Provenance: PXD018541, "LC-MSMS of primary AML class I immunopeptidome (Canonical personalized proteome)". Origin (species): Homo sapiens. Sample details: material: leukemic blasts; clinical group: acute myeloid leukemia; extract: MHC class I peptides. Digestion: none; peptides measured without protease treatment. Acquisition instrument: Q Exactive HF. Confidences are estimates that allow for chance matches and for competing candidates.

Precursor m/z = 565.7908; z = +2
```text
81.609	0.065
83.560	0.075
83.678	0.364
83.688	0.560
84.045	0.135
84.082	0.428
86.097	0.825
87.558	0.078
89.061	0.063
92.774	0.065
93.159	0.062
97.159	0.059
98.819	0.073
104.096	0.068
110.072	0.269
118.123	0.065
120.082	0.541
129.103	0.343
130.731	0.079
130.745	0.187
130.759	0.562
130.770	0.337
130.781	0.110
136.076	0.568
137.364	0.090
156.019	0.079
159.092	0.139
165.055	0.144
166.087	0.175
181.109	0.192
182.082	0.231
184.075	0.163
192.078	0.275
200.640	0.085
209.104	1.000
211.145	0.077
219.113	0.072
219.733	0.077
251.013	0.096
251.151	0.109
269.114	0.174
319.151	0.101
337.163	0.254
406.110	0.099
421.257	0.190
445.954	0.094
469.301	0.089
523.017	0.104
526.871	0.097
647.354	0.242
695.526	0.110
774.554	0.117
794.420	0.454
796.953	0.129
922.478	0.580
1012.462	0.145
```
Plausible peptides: {"AHQFPEVRF": "99%"}
Chemical formula: C53H75N15O13
Calculated mass: 1129.5669 Da
Error: +0.1 ppm
Explained intensity: 35%
Bond coverage: 5 of 8
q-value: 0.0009
Order not shown by the fragments: A1-H2, P5-E6, V7-R8
Matched peaks: imm. E-H2O 84.05; imm. H 110.07; imm. F 120.08; y1 166.09; a2 181.11; b2 209.10; b3-H2O 319.15; b3 337.16; y3 421.26; y5 647.35; y6 794.42; y7 922.48